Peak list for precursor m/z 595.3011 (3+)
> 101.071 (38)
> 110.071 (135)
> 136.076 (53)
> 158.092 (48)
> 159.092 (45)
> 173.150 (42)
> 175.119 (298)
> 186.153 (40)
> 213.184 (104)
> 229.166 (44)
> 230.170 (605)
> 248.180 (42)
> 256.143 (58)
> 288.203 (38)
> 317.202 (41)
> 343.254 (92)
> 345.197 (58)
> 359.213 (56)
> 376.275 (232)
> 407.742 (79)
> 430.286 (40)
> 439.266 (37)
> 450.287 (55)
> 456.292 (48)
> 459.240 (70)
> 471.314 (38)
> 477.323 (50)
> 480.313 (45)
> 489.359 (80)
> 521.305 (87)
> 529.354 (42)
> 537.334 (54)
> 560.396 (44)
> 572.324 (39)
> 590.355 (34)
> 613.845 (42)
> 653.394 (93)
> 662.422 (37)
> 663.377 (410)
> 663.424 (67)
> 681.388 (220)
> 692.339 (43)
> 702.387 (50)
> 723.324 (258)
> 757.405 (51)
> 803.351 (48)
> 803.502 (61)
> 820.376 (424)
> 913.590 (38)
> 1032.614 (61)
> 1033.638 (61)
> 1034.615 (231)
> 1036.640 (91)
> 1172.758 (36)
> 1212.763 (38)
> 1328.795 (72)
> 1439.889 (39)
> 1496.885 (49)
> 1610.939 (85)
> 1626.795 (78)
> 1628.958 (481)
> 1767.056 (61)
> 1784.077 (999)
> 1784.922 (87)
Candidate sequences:
1. (tmt)-LHGGSPWPPC(cam)QYR - 0.99
Elemental formula: C78[13C]4H119N22[15N]O20S; Intensity explained: 40%; Bonds covered: 7 of 12; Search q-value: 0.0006; Order not fixed by the main ion series: G4-S5, P6-W7, P9-Y12
Fragment assignments:
175.119: y1
723.324: y5
820.376: y6
343.254: b1
480.313: b2
537.334: b3
681.388: b5
158.092: y1-NH3
803.351: y6-NH3
663.377: b5-H2O
653.394: a5
101.071: imm. Q
110.071: imm. H
136.076: imm. Y
159.092: imm. W
230.170: intact tag

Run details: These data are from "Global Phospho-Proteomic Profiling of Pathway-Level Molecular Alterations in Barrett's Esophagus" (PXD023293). Sample source (organism): Homo sapiens. The digest was prepared with trypsin. Mass spectrometer used: Q Exactive HF-X. Fragments with a clear isotope pattern were recalculated as singly charged ions.